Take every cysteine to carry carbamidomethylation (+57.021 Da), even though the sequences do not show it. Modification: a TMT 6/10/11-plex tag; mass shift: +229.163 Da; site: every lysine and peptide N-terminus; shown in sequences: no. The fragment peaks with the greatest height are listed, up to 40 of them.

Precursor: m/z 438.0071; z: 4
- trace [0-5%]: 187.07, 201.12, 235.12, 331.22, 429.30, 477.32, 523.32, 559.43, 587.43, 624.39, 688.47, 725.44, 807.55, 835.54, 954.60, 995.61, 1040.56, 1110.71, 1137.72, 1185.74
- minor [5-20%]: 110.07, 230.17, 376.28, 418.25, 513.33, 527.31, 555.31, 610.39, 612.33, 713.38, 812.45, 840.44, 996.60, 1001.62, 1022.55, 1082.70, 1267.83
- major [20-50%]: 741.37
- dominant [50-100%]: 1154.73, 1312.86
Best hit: TSHGEVISVPHK, 99%
Modifications: only the fixed ones
Chemical formula: C72[13C]8H131N19[15N]2O22
Intensity explained: 39%
Bond coverage: 10 of 11
Source protein: Metaxin-1 (MTX1, Q13505)
Position in protein: 207-218
Species: Homo sapiens
Assignments:
| m/z | ion |
|---|---|
| 376.28 | y1 +K |
| 513.33 | y2 +H |
| 610.39 | y3 +P |
| 331.22 | b1 +T |
| 418.25 | b2 +S |
| 555.31 | b3 +H |
| 612.33 | b4 +G |
| 741.37 | b5 +E |
| 840.44 | b6 +V |
| 1040.56 | b8 +IS |
| 1022.55 | b8-H2O |
| 527.31 | a3 |
| 713.38 | a5 |
| 812.45 | a6 |
| 110.07 | imm H |
| 230.17 | whole tag |

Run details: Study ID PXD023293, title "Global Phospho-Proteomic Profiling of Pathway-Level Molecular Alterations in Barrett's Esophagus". organism=Homo sapiens. Sample conditions: material: esophageal biopsy; multiplexed: Barrett's esophagus, paired adjacent normal and non-Barrett's control biopsies. The sample was digested using trypsin. MS instrument: Q Exactive HF-X. Note that fragments of known charge are reported as if singly charged.